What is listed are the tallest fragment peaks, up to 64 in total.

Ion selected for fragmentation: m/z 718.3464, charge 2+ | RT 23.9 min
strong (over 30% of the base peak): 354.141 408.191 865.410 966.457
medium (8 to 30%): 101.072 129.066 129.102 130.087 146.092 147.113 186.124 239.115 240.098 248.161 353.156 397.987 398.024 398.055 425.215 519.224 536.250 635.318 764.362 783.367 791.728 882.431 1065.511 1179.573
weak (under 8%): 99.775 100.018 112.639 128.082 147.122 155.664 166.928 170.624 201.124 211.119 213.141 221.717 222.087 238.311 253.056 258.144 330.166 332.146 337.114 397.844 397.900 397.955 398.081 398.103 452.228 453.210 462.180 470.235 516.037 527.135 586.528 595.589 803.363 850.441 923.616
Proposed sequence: QQNVTTEVQC[Carbamidomethyl]TK
Confidence: 99%
Modifications: carbamidomethylation on C10
Molecular formula: C57H98N18O23S
Monoisotopic mass: 1434.6773 Da
Intensity explained: 67%
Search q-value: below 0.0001
Precursor neutral mass: 1434.678 Da
Identified fragments:
mz,ion
101.072,a1
129.102,y1-H2O
130.087,y1-NH3
147.113,y1
201.124,int. VT
239.115,b2-H2O
240.098,b2-NH3
248.161,y2
330.166,int. TEV
332.146,int. TTE
353.156,b3-H2O
354.141,b3-NH3
408.191,y3
452.228,b4-H2O
453.210,b4-NH3
470.235,b4
519.224,y4-NH3
536.250,y4
635.318,y5
764.362,y6
783.367,b7-H2O
865.410,y7
882.431,b8-H2O
966.457,y8
1179.573,y10

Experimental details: Sample: Schistosoma mansoni. Enzymatic digestion was performed using trypsin.